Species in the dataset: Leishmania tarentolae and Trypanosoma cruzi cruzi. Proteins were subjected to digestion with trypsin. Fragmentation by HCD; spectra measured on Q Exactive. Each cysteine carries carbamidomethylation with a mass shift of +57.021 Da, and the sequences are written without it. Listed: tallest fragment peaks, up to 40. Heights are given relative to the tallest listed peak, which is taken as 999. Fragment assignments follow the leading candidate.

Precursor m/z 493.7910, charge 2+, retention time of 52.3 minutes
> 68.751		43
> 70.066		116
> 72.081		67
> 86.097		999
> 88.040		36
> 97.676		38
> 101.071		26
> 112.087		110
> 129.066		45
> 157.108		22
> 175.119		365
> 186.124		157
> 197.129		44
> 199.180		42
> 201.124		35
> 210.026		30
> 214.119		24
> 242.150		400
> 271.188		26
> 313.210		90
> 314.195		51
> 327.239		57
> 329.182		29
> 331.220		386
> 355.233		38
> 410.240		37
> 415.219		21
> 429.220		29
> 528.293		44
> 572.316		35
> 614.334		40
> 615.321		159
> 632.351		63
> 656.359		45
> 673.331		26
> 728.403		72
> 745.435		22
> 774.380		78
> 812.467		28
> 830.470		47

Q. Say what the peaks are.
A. 72.081: immonium V; 86.097: immonium L/I; 88.040: immonium D; 101.071: a2; 112.087: immonium R-NH3; 129.066: b2; 157.108: y1-H2O; 175.119: y1; 201.124: LS internal; 242.150: b3; 313.210: y2-H2O; 314.195: y2-NH3; 327.239: a4; 331.220: y2; 355.233: b4; 415.219: LSVD internal; 429.220: y3-NH3; 528.293: y4-NH3; 614.334: y5-H2O; 615.321: y5-NH3; 632.351: y5; 656.359: b7; 728.403: y6-NH3; 745.435: y6; 812.467: b8

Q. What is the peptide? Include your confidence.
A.
1. AGLLSVDRR (99%)